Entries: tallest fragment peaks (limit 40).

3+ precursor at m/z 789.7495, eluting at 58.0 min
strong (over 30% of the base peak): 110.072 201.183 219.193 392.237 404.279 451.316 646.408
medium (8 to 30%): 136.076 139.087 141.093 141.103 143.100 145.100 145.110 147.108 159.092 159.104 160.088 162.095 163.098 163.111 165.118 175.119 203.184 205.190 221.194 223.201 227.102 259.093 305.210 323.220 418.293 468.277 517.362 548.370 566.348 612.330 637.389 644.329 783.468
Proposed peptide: [iTRAQ8plex]-VIEHIM[Oxidation]EDLDTNADK[iTRAQ8plex]
Certainty: 99%
Lower-ranked matches: none in contention
Modified residues: an iTRAQ 8-plex tag on the N-terminus, oxidation on M6 and an iTRAQ 8-plex tag on K15 | Monoisotopic mass: 2366.2249 Da | Cleavages seen: 8 of 14 | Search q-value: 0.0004 | Observed mass: 2366.227 Da
Assignments: y1 451.316; y2 566.348; y3 637.389; b1 404.279; b2 517.362; b3 646.408; b4 783.468; b4(2+) 392.237; b8(2+) 644.329; immonium H 110.072; cleaved tag 305.210

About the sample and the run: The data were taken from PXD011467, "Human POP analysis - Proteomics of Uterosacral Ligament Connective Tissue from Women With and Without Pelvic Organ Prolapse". Sample organism: Homo sapiens. Sample conditions: material: uterosacral ligament connective tissue. The proteins had been digested by trypsin. Spectrometer: Q Exactive.